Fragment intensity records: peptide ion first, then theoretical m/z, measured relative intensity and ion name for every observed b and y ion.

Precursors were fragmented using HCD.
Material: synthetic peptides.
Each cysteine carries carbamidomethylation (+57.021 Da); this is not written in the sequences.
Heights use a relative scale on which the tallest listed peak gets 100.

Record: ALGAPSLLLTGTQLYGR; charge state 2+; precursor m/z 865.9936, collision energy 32
175.1190	9	y1
185.1284	18	b2
232.1404	6	y2
242.1499	74	b3
313.1870	14	b4
610.3559	10	b7
709.9037	9	y13++
737.3940	9	y6
794.4155	39	y7
895.4632	68	y8
1008.5472	69	y9
1121.6313	48	y10
1234.7155	12	y11
1321.7474	13	y12
1418.8002	100	y13

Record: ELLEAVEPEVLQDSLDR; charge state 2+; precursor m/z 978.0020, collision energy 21
175.1190	2	y1
243.1339	8	b2
356.2180	5	b3
485.2606	8	b4
490.2620	3	y4
556.2977	19	b5
586.3013	2	y10++
605.2889	3	y5
655.3661	27	b6
733.3475	4	y6
784.4087	37	b7
800.3967	6	y14++
846.4316	8	y7
856.9387	7	y15++
1109.5725	5	b10
1171.5953	100	y10
1222.6565	3	b11
1300.6379	49	y11
1399.7063	21	y12
1470.7434	14	y13
1599.7860	5	y14

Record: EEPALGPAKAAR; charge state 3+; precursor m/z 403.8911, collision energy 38
175.1190	37	y1
223.1477	3	y4++
246.1561	11	y2
258.6663	3	y5++
259.0925	6	b2
307.1927	47	y6++
317.1932	53	y3
335.7034	86	y7++
392.2454	24	y8++
427.7640	19	y9++
445.2881	43	y4
476.2903	5	y10++
516.3253	44	y5
613.3780	46	y6
670.3995	100	y7
783.4835	41	y8
854.5207	28	y9

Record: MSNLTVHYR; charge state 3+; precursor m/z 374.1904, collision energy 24
175.1190	12	y1
219.0798	9	b2
238.1242	10	y3++
287.6584	8	y4++
333.1227	1	b3
338.1823	38	y2
394.7243	34	y6++
451.7458	20	y7++
475.2412	53	y3
495.2618	100	y8++
574.3096	50	y4
675.3573	93	y5
788.4413	28	y6

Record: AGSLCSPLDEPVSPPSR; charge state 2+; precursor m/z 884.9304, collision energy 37
129.0659	6	b2
175.1190	23	y1
216.0979	30	b3
262.1510	4	y2
329.1819	8	b4
359.2037	10	y3
456.2565	94	y4
543.2885	32	y5
597.3117	5	y11++
642.3569	4	y6
739.4097	100	y7
868.4523	58	y8
983.4792	24	y9
1096.5634	9	y10
1193.6161	76	y11
1280.6481	33	y12
1440.6787	14	y13

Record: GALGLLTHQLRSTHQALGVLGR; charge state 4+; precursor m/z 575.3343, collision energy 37
129.0659	28	b2
175.1190	100	y1
232.1404	58	y2
242.1499	25	b3
299.1714	12	b4
345.2245	15	y3
501.3144	86	y5
558.3167	40	y15+++
591.9992	23	y16+++
614.3984	64	y6
629.6939	11	y17+++
647.8705	15	y12++
685.4355	66	y7
704.4126	33	y13++
743.4178	24	b14++
768.4419	57	y14++
813.4941	40	y8
836.9713	65	y15++
887.4952	60	y16++
944.0372	20	y17++

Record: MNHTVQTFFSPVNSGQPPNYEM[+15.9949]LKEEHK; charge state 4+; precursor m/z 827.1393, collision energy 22
147.1128	1	y1
284.1717	5	y2
383.1496	2	b3
406.6896	2	b7++
413.2143	2	y3
480.2238	10	b8++
484.1973	3	b4
510.9134	5	y12+++
542.2569	3	y4
553.7581	9	b9++
583.2657	17	b5
597.2740	22	b10++
639.6318	3	y16+++
645.8004	7	b11++
672.6545	1	y17+++
695.3347	9	b12++
705.0055	98	y18+++
711.3243	9	b6
717.3401	3	y11++
734.0162	30	y19+++
752.3561	7	b13++
765.8665	100	y12++
783.0389	4	y20+++
795.8721	11	b14++
812.3719	14	b7
824.3828	2	b15++
829.8958	5	y13++
858.4065	33	y14++
888.4121	9	b16++
901.9225	26	y15++
930.4713	1	y7
958.9440	55	y16++
959.4404	76	b8
1008.4782	13	y17++
1057.0046	63	y18++
1059.5139	1	y8
1100.5206	29	y19++
1106.5088	24	b9
1174.0548	15	y20++
1193.5408	36	b10
1247.5890	3	y21++
1389.6620	4	b12
1433.6730	1	y11
1530.7257	6	y12
1530.7296	6	y26++
1775.8170	1	b16

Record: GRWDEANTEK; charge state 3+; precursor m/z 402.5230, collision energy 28
147.1128	65	y1
214.1299	18	b2
276.1554	23	y2
377.2031	39	y3
400.2092	9	b3
491.2460	86	y4
515.2361	100	b4
562.2831	45	y5
644.2787	89	b5
691.3257	11	y6
715.3158	17	b6

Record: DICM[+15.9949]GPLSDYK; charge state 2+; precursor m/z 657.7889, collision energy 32
147.1128	56	y1
229.1183	32	b2
310.1761	67	y2
389.1489	19	b3
425.2031	18	y3
512.2351	42	y4
543.7333	46	y9++
722.3719	28	y6
779.3934	100	y7
926.4288	34	y8
1086.4595	31	y9

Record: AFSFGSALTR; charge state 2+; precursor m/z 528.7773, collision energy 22
175.1190	2	y1
219.1128	47	b2
276.1666	4	y2
306.1448	20	b3
376.2085	3	y7++
389.2507	5	y3
419.7245	19	y8++
453.2133	2	b4
460.2878	6	y4
493.2587	9	y9++
510.2347	2	b5
547.3198	12	y5
597.2667	1	b6
604.3413	57	y6
668.3038	1	b7
751.4097	32	y7
781.3879	1	b8
838.4418	100	y8
985.5101	1	y9

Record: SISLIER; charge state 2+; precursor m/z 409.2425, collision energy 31
175.1190	16	y1
201.1234	18	b2
265.6685	1	y4++
288.1554	2	b3
304.1616	4	y2
417.2456	13	y3
530.3297	9	y4
617.3617	100	y5
730.4457	1	y6

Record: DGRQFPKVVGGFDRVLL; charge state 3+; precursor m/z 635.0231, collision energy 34
132.1019	10	y1
173.0557	1	b2
245.1860	6	y2
302.6455	8	b5++
329.1568	5	b3
351.1719	16	b6++
415.2194	19	b7++
457.2154	10	b4
464.7536	71	b8++
500.3555	12	y4
514.2878	16	b9++
604.2838	79	b5
615.3824	3	y5
650.3928	2	y12++
701.3365	4	b6
702.3569	3	b13++
762.4509	6	y6
780.4075	5	b14++
819.4723	20	y7
829.4315	34	b7
829.9417	3	b15++
876.4938	100	y8
886.4838	4	b16++
928.4999	7	b8
975.5622	68	y9
1074.6306	18	y10
1202.7256	2	y11

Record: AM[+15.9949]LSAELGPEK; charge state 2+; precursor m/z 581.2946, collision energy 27
147.1128	2	y1
219.0798	58	b2
272.1605	1	y5++
276.1554	1	y2
332.1638	17	b3
373.2082	7	y3
419.1959	5	b4
430.2296	17	y4
472.2584	1	y9++
490.2330	1	b5
543.3137	11	y5
545.7761	12	y10++
619.2756	2	b6
672.3563	9	y6
732.3597	2	b7
743.3934	20	y7
789.3811	1	b8
830.4254	63	y8
943.5095	100	y9
1015.4765	1	b10
1090.5449	1	y10